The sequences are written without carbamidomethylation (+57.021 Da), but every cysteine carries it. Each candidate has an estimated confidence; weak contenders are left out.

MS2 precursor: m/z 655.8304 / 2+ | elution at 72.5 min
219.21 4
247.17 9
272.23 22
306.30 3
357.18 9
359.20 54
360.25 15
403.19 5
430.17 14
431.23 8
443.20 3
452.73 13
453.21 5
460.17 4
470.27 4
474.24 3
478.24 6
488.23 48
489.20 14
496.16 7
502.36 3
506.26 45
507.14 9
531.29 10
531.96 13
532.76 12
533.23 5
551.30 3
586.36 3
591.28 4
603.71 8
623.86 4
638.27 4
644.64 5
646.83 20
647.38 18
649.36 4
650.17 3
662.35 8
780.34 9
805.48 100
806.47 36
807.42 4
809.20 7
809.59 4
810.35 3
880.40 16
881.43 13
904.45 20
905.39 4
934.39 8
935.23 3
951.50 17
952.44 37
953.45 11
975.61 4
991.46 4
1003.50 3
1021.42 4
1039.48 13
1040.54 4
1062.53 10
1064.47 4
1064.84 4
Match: VFLAAM[Oxidation]MTASPR
Reliability: 99%
Chemical formula: C57H95N15O16S2; Calculated mass: 1309.6523 Da; Error: -4.6 ppm; Matched intensity: 40%; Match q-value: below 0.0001; Stretches of unproven order: V1-F2, P11-R12
Ion assignments: 272.23 y2, 359.20 y3, 430.17 y4, 531.29 y5, 662.35 y6, 880.40 y8, 951.50 y9, 1064.47 y10, 247.17 b2, 360.25 b3, 431.23 b4, 502.36 b5, 649.36 b6, 780.34 b7, 881.43 b8, 952.44 b9, 1039.48 b10, 1021.42 b10-H2O, 219.21 a2, 403.19 a4, 474.24 a5, 646.83 precursor-H2O^2, 953.45 b9 isotope, 1040.54 b10 isotope

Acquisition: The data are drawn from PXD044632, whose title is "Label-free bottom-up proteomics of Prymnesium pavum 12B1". Organism of origin: Prymnesium parvum. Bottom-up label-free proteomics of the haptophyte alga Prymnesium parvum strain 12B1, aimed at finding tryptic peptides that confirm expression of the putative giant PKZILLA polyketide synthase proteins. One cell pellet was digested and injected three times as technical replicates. Proteins were proteolysed with trypsin. Data were collected with CID fragmentation on Orbitrap Fusion. Fragment tolerance: 0.5 m/z.